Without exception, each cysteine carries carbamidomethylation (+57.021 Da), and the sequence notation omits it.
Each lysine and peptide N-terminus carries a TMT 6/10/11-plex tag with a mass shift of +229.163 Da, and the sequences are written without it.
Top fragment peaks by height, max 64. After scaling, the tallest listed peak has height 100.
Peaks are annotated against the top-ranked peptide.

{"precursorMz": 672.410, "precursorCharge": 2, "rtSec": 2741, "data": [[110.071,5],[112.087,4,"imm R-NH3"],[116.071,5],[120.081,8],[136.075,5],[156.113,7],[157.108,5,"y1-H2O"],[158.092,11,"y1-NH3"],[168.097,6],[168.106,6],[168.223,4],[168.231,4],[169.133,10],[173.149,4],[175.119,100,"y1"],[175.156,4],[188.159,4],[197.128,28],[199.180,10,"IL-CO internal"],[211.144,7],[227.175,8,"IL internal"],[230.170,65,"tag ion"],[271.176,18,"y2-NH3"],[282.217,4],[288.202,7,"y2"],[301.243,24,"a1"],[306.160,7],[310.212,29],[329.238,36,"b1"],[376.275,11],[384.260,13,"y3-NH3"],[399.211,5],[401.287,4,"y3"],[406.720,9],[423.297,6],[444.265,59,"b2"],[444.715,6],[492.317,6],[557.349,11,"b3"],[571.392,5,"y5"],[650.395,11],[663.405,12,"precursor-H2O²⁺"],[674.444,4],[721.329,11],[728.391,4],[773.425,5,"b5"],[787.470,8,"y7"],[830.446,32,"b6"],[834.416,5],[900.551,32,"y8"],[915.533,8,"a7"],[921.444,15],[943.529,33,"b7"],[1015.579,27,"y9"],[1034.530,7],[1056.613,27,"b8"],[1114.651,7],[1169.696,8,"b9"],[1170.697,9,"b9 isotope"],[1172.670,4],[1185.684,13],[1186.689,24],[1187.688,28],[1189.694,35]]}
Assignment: VDLDTGILIR (prob. 0.99)
Modified residues: only the fixed ones
Calculated mass: 1342.8023 Da
Intensity explained: 62%
Cleavages seen: 8 of 9
From protein: Anthranilate synthase component I family protein (DQK91_05025, A0A6P1ZKA9)
Location: 410-419
Taxon: Oceanidesulfovibrio marinus
Observed mass: 1342.805 Da

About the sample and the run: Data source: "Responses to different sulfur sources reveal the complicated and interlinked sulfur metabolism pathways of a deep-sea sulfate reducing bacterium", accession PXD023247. The material is from Oceanidesulfovibrio marinus. The sample: run type: fraction series; strain: CS1; material: cells. enzyme=trypsin. Instrument = Q Exactive Plus; fragmentation = HCD.